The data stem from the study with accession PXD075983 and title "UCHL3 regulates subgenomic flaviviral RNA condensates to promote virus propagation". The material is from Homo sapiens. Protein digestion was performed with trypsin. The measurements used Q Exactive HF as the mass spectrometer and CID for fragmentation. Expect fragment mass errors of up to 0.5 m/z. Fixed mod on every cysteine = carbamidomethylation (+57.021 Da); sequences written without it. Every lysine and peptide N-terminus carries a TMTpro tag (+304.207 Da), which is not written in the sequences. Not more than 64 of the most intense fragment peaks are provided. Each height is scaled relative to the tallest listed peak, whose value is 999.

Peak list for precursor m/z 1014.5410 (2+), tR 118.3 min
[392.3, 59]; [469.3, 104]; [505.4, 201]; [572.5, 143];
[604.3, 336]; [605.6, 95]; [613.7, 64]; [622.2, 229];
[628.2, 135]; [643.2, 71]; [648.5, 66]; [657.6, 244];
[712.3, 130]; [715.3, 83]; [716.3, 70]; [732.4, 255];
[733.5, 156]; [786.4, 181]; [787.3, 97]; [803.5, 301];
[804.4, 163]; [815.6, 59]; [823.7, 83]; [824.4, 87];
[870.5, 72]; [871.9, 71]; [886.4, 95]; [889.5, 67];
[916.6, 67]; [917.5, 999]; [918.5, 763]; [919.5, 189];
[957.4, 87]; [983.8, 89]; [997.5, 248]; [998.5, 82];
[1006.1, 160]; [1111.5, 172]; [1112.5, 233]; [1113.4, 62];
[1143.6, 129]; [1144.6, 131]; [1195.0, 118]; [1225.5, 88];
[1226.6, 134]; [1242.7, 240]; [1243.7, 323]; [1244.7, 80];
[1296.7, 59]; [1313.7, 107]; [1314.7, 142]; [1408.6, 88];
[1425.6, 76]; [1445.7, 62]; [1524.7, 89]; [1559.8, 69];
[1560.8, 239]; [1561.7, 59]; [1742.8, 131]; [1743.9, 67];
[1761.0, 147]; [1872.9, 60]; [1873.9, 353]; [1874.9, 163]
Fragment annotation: {"y4+": 469.3, "y6+ +MD": 715.3, "y7+ +A": 786.4, "y10+ +PEV": 1111.5, "y11+ +N": 1225.5, "b1+ +S": 392.3, "b2+ +L": 505.4, "b3+ +V": 604.3, "b4+ +Q": 732.4, "b5+ +A": 803.5, "b6+ +N": 917.5, "b8+ +PE": 1143.6, "b9+ +V": 1242.7, "b10+ +A": 1313.7, "b12+ +MD": 1559.8, "b15+ +SII": 1872.9, "b7-NH3+": 997.5, "b14-NH3+": 1742.8, "a6+": 889.5, "b4+ 13C": 733.5, "y7+ 13C": 787.3, "b5+ 13C": 804.4, "b7-NH3+ 13C": 998.5, "b14-NH3+ 13C": 1743.9}
Interpretation: SLVQANPEVAMDSIIH [confident, 99%]
Mods: only the fixed ones | Chemical formula: C82[13C]7H147N21[15N]2O28S | Calculated mass: 2027.0682 Da | Explained intensity: 44% | Backbone bonds with an ion: 11 of 15 | Species: Homo sapiens | Specificity: one end was not made by the enzyme | Residues the ladder does not order: P7-E8, M11-D12, S13-I15